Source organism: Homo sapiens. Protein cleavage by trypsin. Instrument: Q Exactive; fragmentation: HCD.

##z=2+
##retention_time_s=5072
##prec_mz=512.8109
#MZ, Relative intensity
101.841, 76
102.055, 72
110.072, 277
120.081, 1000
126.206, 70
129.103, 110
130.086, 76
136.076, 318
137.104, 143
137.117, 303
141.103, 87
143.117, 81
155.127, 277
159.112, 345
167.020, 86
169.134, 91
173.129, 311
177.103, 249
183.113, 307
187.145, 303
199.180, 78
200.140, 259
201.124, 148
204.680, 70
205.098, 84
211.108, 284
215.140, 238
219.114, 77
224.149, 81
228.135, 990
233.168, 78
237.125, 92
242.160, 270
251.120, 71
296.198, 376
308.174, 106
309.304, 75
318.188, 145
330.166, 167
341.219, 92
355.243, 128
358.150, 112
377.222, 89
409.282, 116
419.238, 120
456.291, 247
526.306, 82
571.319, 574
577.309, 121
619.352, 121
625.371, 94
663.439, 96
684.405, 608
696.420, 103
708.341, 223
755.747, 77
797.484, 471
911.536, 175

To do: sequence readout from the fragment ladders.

Neutral precursor mass: 1023.607 Da, from m/z 512.8109 at charge 2+.

Reading from the C-terminal end, the y series starts at water plus a proton (19.018):
y1 155.127: +136.109 = K(+8.01)
y2 242.160: +87.033 = S
y3 355.243: +113.083 = L/I
y4 456.291: +101.048 = T
y5 571.319: +115.028 = D
y6 684.405: +113.086 = L/I
y7 797.484: +113.079 = L/I
y8 911.536: +114.052 = N
From the last y ion up to MH+: 113.08 = L/I

The b ions, taken from the N-terminus, build up from a proton (1.007):
b2 228.135: +227.128 = a mass that would fit A + R, or L/I + N, or Q + V
b3 341.219: +113.084 = L/I

Spectrum assigned to LNILDTLSK[Label:13C(6)15N(2)] (calc. 1023.606 Da). The steps do not tell L from I, so the letters chosen there are not shown by the ladders.

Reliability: confident
Assignments: 228.135 -> b2; 684.405 -> y6; 571.319 -> y5; 797.484 -> y7; 137.117 -> y1-H2O; 211.108 -> b2-NH3; 155.127 -> y1; 242.160 -> y2; 200.140 -> a2; 456.291 -> y4; 911.536 -> y8; 330.166 -> internal LDT; 355.243 -> y3; 341.219 -> b3; 224.149 -> y2-H2O